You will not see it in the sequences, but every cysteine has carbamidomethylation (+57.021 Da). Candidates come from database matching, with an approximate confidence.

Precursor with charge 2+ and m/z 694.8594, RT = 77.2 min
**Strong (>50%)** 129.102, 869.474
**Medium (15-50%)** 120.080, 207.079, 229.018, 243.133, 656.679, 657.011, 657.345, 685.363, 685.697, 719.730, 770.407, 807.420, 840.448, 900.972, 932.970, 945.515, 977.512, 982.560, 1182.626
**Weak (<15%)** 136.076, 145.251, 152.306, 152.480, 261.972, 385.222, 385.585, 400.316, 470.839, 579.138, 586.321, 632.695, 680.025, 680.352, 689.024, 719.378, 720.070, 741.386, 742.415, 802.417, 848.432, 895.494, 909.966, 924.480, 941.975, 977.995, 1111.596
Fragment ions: 207.079 y2, 770.407 b8, 869.474 b9, 982.560 b10, 1111.596 b11, 1182.626 b12, 657.345 b13++, 742.415 a8
Ranked matches:
  KIGEAEAAVIEAMG (90%)
Elemental formula: C59H101N15O21S; Mass error: +1.8 ppm; Intensity explained: 20%; Cleavages seen: 6 of 13; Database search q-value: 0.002; Protein match: Flotillin-2 (FLOT2, Q14254)

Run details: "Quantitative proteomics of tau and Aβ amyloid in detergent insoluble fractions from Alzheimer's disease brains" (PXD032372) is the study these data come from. This sample is of Homo sapiens origin. Conditions of this sample: material: frontal cortex; clinical group: Alzheimer's disease. The peptides result from digestion with Lys-N. Data were collected with HCD fragmentation on Orbitrap Eclipse.